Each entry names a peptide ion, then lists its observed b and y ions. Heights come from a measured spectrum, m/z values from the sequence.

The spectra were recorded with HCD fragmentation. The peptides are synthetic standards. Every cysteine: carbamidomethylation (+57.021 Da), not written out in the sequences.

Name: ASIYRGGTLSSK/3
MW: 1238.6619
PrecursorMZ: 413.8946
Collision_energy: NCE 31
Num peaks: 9
147.113 593 y_1
159.076 260 b_2
234.145 197 y_2
321.177 156 y_3
403.230 125 y_8 2+
484.762 778 y_9 2+
541.304 892 y_10 2+
584.820 999 y_11 2+
648.346 63 b_6

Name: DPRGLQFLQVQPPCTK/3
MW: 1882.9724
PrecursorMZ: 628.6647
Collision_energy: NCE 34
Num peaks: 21
147.113 213 y_1
213.087 22 b_2
248.160 26 y_2
270.150 26 b_5 2+
301.652 32 y_5 2+
334.180 35 b_6 2+
407.714 113 b_7 2+
408.191 47 y_3
464.256 94 b_8 2+
505.244 188 y_4
528.285 35 b_9 2+
602.297 999 y_5
667.352 166 b_6
730.355 72 y_6
814.421 252 b_7
829.424 113 y_7
869.441 22 b_15 2+
927.505 78 b_8
957.482 73 y_8
1055.563 90 b_9
1070.566 32 y_9

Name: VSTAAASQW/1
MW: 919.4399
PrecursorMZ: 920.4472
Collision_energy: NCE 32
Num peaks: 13
187.108 305 b_2
205.097 327 y_1
288.155 296 b_3
333.156 713 y_2
359.193 478 b_4
420.188 312 y_3
430.230 999 b_5
491.225 122 y_4
501.267 544 b_6
562.262 89 y_5
588.299 165 b_7
633.299 39 y_6
716.357 86 b_8

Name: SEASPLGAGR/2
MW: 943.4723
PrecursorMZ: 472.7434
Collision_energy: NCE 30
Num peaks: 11
175.119 41 y_1
217.082 35 b_2
232.140 22 y_2
285.672 289 y_6 2+
288.119 41 b_3
303.178 16 y_3
360.199 142 y_4
375.151 80 b_4
429.227 6 y_9 2+
473.283 84 y_5
570.336 999 y_6

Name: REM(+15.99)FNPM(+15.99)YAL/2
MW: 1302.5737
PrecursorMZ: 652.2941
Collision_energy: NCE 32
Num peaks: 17
132.102 65 y_1
203.139 104 y_2
286.151 11 b_2
347.652 485 b_5 2+
366.202 18 y_3
396.179 367 b_6 2+
433.186 49 b_3
469.697 181 b_7 2+
551.228 31 b_8 2+
580.255 46 b_4
586.747 14 b_9 2+
610.291 49 y_5
694.298 999 b_5
791.350 10 b_6
938.386 466 b_7
1101.449 49 b_8
1172.486 20 b_9

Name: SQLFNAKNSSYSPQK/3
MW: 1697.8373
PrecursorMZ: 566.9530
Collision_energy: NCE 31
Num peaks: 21
147.113 76 y_1
216.098 889 b_2
275.171 17 y_2
329.182 121 b_3
372.224 379 y_3
459.256 179 y_4
519.764 74 y_9 2+
555.283 101 y_10 2+
612.304 319 y_11 2+
622.320 123 y_5
661.330 20 b_6
685.839 678 y_12 2+
709.352 120 y_6
742.381 999 y_13 2+
796.384 168 y_7
806.410 14 y_14 2+
910.427 324 y_8
1038.521 122 y_9
1077.532 13 b_10
1109.559 90 y_10
1223.601 61 y_11

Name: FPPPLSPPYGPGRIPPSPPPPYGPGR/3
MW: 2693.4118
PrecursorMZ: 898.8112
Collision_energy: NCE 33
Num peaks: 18
175.119 78 y_1
245.128 209 b_2
342.181 29 b_3
469.248 37 y_9 2+
609.817 90 y_12 2+
743.383 31 y_7
821.447 57 y_16 2+
840.436 28 y_8
931.489 37 y_18 2+
937.489 77 y_9
980.015 88 y_19 2+
1028.542 398 y_20 2+
1072.058 193 y_21 2+
1121.574 50 y_11
1128.600 68 y_22 2+
1177.126 345 y_23 2+
1218.627 90 y_12
1225.653 999 y_24 2+

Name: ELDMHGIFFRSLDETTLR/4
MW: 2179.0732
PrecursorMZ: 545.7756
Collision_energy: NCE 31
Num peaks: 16
175.119 330 y_1
288.203 533 y_2
389.251 937 y_3
490.298 535 y_4
545.796 382 y_9 2+
564.634 867 y_14 3+
608.314 110 y_15 3+
619.330 845 y_10 2+
619.341 845 y_5
646.656 585 y_16 3+
684.351 342 y_17 3+
692.865 700 y_11 2+
749.407 87 y_12 2+
777.917 999 y_13 2+
846.447 236 y_14 2+
847.452 130 y_7

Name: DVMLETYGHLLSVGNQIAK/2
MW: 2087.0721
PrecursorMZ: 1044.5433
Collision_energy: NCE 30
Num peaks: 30
147.113 276 y_1
215.103 855 b_2
218.150 631 y_2
331.234 304 y_3
346.143 999 b_3
459.227 385 b_4
459.293 102 y_4
573.336 90 y_5
588.270 127 b_5
630.357 838 y_6
689.317 102 b_6
729.425 276 y_7
750.912 124 y_14 2+
815.433 99 y_15 2+
816.457 812 y_8
871.975 115 y_16 2+
929.541 707 y_9
937.496 154 y_17 2+
987.030 82 y_18 2+
1042.625 502 y_10
1046.461 403 b_9
1159.545 392 b_10
1179.684 311 y_11
1236.706 669 y_12
1272.629 422 b_11
1359.661 122 b_12
1399.769 330 y_13
1500.817 287 y_14
1629.794 126 b_15
1742.944 80 y_16

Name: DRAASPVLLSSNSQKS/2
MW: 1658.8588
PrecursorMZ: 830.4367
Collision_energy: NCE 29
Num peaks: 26
234.145 513 y_2
272.135 58 b_2
405.727 165 b_8 2+
414.210 156 b_4
449.235 148 y_4
462.269 166 b_9 2+
501.242 263 b_5
505.785 85 b_10 2+
563.278 69 y_5
606.323 46 b_12 2+
649.839 117 b_13 2+
650.310 200 y_6
697.363 476 b_7
737.342 451 y_7
772.923 397 y_15 2+
777.915 102 b_15 2+
810.447 750 b_8
850.427 243 y_8
923.531 999 b_9
963.511 144 y_9
1010.563 295 b_10
1097.595 166 b_11
1159.632 94 y_11
1211.638 271 b_12
1298.670 169 b_13
1426.729 271 b_14